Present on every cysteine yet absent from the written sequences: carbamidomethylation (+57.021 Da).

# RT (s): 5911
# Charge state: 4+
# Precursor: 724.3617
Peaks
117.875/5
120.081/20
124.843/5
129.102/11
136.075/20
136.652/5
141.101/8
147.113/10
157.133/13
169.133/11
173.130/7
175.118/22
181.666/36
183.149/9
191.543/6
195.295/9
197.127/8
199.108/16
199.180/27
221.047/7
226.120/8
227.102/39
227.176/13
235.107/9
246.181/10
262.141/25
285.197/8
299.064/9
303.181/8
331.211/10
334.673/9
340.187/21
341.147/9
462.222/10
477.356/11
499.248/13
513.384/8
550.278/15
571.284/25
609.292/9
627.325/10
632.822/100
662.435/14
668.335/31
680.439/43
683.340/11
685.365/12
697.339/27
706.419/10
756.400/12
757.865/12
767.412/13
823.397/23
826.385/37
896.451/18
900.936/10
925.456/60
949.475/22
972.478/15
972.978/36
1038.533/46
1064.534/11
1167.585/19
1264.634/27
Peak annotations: y1-H2O 129.102, Y immonium 136.075, y1 147.113, y2 246.181, b6^2+ 334.673, int(ELP) 340.187, b9^2+ 499.248, b5 571.284, b6 668.335, y6-H2O 680.439, b7 767.412, b8 896.451, y15^2+ 900.936, y16^2+ 949.475, y18^2+ 1064.534
Peptide: ERGLDPVETPEEYEAAWHSELPIVK
Reliability: probable, 90%
Calculated monoisotopic mass: 2893.4134 Da | Intensity explained: 23% | Bonds covered: 8 of 24 | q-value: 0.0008 | Source protein: Protein translocase subunit SecA 1 (secA1, P9WGP5) | Protein positions: 510-534 | Organism: Mycobacterium tuberculosis | Neutral mass: 2893.418 Da

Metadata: The sample was sourced from Mycobacterium tuberculosis H37Rv. Peptides were produced with trypsin as the protease. The mass spectrometer used for acquisition was Orbitrap Eclipse.